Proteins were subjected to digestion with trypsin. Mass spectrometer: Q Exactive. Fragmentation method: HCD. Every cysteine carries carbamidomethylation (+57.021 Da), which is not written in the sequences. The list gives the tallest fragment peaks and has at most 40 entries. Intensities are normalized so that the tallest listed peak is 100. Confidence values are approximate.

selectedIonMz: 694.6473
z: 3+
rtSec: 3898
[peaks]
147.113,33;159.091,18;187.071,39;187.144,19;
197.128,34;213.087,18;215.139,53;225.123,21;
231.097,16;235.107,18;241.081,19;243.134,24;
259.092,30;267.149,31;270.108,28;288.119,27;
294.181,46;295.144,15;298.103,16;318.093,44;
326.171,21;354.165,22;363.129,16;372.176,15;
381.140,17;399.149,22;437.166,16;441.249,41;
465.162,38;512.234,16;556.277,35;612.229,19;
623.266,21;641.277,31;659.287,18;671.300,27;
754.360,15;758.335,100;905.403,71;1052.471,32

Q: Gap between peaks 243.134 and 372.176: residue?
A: The residue mass of glutamate (E) is 129.043, which matches the gap of 129.042.

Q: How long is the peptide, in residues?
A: Length: 17 residues.

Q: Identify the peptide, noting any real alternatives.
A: ELEGETIEEFFSDDFFK - secure, 99%

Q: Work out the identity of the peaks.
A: 147.113 y1, 294.181 y2, 441.249 y3, 556.277 y4, 671.300 y5, 758.335 y6, 905.403 y7, 1052.471 y8, 243.134 b2, 372.176 b3, 659.287 b6, 225.123 b2-H2O, 354.165 b3-H2O, 641.277 b6-H2O, 754.360 b7-H2O, 215.139 a2, 187.071 internal EG, 213.087 internal ET-H2O, 231.097 internal ET, 235.107 internal FS, 241.081 internal EE-H2O, 259.092 internal EE, 267.149 internal FF-CO, 270.108 internal GET-H2O, 288.119 internal GET, 295.144 internal FF, 318.093 internal SDD, 465.162 internal FSDD

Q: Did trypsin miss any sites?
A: Missed sites: 0.

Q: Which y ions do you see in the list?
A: y1, y2, y3, y4, y5, y6, y7 and y8.

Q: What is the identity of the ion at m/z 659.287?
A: The ion b6 accounts for m/z 659.287: the first 6 residues (ELEGET), charge 1+.

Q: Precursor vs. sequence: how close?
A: The mass error is +2.3 ppm, as the calculated m/z is 694.6457.